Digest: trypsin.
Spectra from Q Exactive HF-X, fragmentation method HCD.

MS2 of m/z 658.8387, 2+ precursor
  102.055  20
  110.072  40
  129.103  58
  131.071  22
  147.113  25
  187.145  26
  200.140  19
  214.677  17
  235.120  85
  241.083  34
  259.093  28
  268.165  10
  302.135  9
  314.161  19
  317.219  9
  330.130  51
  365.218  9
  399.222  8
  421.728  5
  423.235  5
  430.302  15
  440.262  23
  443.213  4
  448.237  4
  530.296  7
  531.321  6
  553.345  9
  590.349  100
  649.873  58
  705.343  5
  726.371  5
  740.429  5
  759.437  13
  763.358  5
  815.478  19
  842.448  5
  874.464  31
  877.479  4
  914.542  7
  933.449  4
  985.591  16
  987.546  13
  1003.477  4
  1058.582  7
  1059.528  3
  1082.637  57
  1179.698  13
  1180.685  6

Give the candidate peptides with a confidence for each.
(ac)-SEALDIDNAKAK (very strong, 99%)

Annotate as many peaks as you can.
102.055 a1 | 129.103 y1-H2O | 147.113 y1 | 200.140 y2-H2O | 241.083 b2-H2O | 259.093 b2 | 302.135 a3 | 330.130 b3 | 443.213 b4 | 531.321 y5 | 759.437 y7 | 874.464 y8 | 987.546 y9 | 1058.582 y10
Probably mixed in: HPPAVYVLPPAR/2 at m/z 658.88, with 235.120 b2 | 440.262 y4 | 553.345 y5 | 815.478 y7 | 914.542 y8 | 985.591 y9 | 1082.637 y10